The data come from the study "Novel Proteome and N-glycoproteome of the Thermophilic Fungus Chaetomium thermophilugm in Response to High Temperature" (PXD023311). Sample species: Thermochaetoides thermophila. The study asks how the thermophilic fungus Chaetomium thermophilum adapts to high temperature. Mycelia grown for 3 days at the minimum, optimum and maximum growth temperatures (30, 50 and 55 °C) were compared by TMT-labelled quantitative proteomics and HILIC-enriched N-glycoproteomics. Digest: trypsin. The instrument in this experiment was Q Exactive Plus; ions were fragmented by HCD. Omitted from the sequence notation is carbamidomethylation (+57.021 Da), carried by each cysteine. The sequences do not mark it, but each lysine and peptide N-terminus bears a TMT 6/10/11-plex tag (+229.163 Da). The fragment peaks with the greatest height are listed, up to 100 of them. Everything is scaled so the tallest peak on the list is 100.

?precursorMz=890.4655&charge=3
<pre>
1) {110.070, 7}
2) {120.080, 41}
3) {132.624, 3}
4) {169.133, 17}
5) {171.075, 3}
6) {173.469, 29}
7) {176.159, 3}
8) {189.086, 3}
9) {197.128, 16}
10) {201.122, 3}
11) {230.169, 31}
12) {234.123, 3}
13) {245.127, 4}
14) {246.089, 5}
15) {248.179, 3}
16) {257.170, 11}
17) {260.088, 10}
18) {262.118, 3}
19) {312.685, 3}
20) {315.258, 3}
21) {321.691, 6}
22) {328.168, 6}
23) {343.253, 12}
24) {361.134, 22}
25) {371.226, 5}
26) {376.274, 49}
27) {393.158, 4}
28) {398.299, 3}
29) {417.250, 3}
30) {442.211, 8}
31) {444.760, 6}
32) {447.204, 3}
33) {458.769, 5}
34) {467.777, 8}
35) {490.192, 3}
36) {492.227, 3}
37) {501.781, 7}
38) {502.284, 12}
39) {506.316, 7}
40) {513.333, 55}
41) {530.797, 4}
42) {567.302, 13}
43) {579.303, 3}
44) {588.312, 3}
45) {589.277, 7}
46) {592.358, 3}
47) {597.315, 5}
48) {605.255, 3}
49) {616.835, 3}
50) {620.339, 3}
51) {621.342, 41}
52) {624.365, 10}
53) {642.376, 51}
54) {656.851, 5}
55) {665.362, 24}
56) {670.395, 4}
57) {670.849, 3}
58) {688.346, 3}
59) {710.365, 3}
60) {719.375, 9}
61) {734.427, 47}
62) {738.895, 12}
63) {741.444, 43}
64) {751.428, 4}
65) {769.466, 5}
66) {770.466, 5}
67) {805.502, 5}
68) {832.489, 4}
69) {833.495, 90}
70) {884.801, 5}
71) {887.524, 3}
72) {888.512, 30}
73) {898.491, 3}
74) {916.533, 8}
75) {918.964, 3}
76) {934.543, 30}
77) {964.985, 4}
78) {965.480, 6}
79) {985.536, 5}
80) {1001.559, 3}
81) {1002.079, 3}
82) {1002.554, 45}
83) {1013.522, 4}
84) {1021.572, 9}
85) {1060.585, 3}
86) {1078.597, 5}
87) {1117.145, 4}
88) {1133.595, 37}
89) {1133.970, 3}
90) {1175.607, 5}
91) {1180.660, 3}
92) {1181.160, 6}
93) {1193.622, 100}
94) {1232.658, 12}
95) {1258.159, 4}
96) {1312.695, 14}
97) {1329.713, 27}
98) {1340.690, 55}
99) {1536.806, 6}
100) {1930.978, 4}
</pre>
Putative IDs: {"LYDLVTSGDFPVMNFVEHK": 0.90}
Modified residues: only the fixed ones; Theoretical neutral mass: 2668.3977 Da; Precursor mass error: -8.6 ppm; Bond coverage: 18 of 18; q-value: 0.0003; Protein match: Peroxin-7 (CTHT_0033090, G0S5I6); Location: 90-108; Organism: Chaetomium thermophilum; Measured neutral mass: 2668.375 Da; Residues the ladder does not order: none
What each peak is:
376.274  y1
513.333  y2
257.170  y2²⁺
642.376  y3
321.691  y3²⁺
741.444  y4
371.226  y4²⁺
888.512  y5
444.760  y5²⁺
1002.554  y6
501.781  y6²⁺
1133.595  y7
567.302  y7²⁺
1232.658  y8
616.835  y8²⁺
1329.713  y9
665.362  y9²⁺
738.895  y10²⁺
918.964  y14²⁺
343.253  b1
506.316  b2
621.342  b3
734.427  b4
833.495  b5
934.543  b6
1021.572  b7
1078.597  b8
1193.622  b9
1340.690  b10
1536.806  b12
624.365  y3-H2O
312.685  y3-H2O²⁺
985.536  y6-NH3
1312.695  y9-NH3
656.851  y9-NH3²⁺
916.533  b6-H2O
1060.585  b8-H2O
1175.607  b9-H2O
315.258  a1
805.502  a5
884.801  precursor-NH3³⁺
169.133  PV-CO internal
171.075  TS-H2O internal
189.086  TS internal
197.128  PV internal
201.122  VT internal
234.123  NF-CO internal
245.127  FP internal
246.089  MN internal
260.088  SGD internal
262.118  NF internal
328.168  PVM internal
361.134  TSGD internal
393.158  MNF internal
442.211  PVMN internal
492.227  VMNF internal
589.277  PVMNF internal
688.346  PVMNFV internal
110.070  immonium H
120.080  immonium F
230.169  tag ion